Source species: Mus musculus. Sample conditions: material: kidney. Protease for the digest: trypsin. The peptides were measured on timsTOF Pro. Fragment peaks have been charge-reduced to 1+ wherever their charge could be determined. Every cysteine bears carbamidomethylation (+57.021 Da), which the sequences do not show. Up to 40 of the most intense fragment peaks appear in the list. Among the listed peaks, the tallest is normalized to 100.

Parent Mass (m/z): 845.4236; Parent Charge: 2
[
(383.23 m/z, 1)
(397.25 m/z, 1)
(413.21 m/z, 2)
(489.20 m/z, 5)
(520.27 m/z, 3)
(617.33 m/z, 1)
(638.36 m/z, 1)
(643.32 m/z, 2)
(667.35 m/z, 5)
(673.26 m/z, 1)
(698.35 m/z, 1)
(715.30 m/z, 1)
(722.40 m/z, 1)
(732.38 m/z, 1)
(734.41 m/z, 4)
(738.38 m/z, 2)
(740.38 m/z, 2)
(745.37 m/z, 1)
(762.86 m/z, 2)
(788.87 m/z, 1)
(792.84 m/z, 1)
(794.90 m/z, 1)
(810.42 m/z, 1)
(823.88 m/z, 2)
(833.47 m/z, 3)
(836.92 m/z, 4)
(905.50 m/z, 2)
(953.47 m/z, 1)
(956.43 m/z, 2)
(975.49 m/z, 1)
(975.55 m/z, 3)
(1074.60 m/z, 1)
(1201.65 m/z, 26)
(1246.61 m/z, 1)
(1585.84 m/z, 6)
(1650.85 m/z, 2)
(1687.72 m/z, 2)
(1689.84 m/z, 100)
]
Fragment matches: 520.27 is y5, 734.41 is y6 +K[hydroxyisobutyryl], 833.47 is y7 +V, 975.55 is y9 +AA, 1201.65 is y11 +PE, 788.87 is y14++ +DEM, 489.20 is b4, 715.30 is b6 +PE, 956.43 is b9 +AAV, 836.92 is precursor-NH3++, 1689.84 is precursor
Peptide call: IDEMPEAAVK[hydroxyisobutyryl]STANK (confidence 40%)
Measured neutral mass: 1688.833 Da